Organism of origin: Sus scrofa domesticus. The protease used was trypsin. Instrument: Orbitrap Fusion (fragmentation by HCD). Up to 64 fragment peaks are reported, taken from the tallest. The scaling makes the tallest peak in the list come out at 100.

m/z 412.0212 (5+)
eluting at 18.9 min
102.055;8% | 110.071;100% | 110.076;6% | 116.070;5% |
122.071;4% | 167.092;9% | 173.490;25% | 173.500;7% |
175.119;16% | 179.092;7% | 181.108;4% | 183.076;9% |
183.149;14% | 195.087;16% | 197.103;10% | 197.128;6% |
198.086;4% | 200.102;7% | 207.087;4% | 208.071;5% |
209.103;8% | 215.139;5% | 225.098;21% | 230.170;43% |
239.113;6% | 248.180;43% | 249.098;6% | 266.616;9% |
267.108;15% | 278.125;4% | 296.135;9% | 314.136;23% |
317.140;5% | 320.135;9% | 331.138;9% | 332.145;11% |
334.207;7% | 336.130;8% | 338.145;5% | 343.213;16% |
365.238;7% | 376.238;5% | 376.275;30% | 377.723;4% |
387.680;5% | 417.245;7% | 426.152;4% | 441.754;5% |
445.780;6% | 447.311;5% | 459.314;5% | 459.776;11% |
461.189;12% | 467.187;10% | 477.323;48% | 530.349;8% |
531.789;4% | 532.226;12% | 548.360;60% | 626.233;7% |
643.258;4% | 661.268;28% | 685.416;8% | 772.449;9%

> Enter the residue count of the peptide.
Residues: 17.

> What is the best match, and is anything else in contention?
GHHEAELTPLAQSHATK[TMT6plex] - very high

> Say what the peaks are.
y1 = 376.275, y2 = 477.323, y3 = 548.360, y4 = 685.416, y4²⁺ = 343.213, y5 = 772.449, b2 = 195.087, b3 = 332.145, b4 = 461.189, b5 = 532.226, b5²⁺ = 266.616, b6 = 661.268, b6²⁺ = 331.138, b7²⁺ = 387.680, y2-H2O = 459.314, y3-H2O = 530.349, y4-H2O²⁺ = 334.207, y5-H2O²⁺ = 377.723, y6-H2O²⁺ = 441.754, b3-H2O = 314.136, b6-H2O = 643.258, a2 = 167.092, internal HA-CO = 181.108, internal SH-CO = 197.103, internal LT-H2O = 197.128, internal AQ = 200.102, internal SH-H2O = 207.087, internal HA = 209.103, internal LT = 215.139, internal SH = 225.098, internal HE-CO = 239.113, internal HE-H2O = 249.098, internal HE = 267.108, internal SHA-H2O = 278.125, internal SHA = 296.135, internal HEA-H2O = 320.135, internal HEA = 338.145, internal HEAE = 467.187, E immonium = 102.055, H immonium = 110.071, tag ion = 230.170

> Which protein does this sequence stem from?
Myoglobin (MB, P02189), residues 81 to 97; number of other genes with the same peptide: 4.

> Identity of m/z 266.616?
The peak at m/z 266.616 belongs to b5²⁺, i.e. the first 5 residues (GHHEA), charge 2+.

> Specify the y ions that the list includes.
y1, y2, y3, y4 and y5.